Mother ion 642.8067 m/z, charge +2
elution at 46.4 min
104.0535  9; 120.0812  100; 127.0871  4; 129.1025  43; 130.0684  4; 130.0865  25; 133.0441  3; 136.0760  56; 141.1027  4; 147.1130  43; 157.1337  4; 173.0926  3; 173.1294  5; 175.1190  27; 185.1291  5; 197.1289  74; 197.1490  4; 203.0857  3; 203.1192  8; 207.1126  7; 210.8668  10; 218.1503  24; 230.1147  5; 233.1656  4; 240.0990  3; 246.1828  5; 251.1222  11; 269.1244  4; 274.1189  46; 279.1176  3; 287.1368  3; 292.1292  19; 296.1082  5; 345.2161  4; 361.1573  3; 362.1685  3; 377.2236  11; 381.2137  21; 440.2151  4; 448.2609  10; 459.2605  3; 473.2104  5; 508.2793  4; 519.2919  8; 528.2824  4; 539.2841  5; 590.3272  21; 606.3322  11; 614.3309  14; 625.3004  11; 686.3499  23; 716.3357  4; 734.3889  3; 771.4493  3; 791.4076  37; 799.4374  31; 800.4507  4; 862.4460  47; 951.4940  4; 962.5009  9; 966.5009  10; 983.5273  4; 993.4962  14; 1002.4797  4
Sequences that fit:
- GSFMAGQSAAMVK (almost certain)
Intensity explained: 51%; From protein: Probable nitronate monooxygenase (fabK, Q18B39); Residues: 272-284; Organism: Clostridioides difficile; Neutral mass: 1283.599 Da; Order not fixed by the main ion series: G1-F3
Fragment ions:
120.08 imm. F
862.45 y9
274.12 b3-18
147.11 y1
129.10 y1-18
791.41 y8
130.09 y1-17
292.13 b3
993.50 y10
377.22 y3
606.33 y6
251.12 internal-FM-28
448.26 y4
104.05 imm. M
519.29 y5
246.18 y2
230.11 internal-SAA
269.12 internal-QSA-18
203.09 internal-MA
361.16 internal-SAAM
734.39 y7
287.14 internal-QSA
279.12 internal-FM

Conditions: The origin of the sample is Clostridioides difficile 630. Conditions of this sample: strain: 630; material: spores; extract: total spore proteins, urea 8 M. Digestion: trypsin. The peptide ions were fragmented by HCD; the mass spectrometer was Q Exactive HF.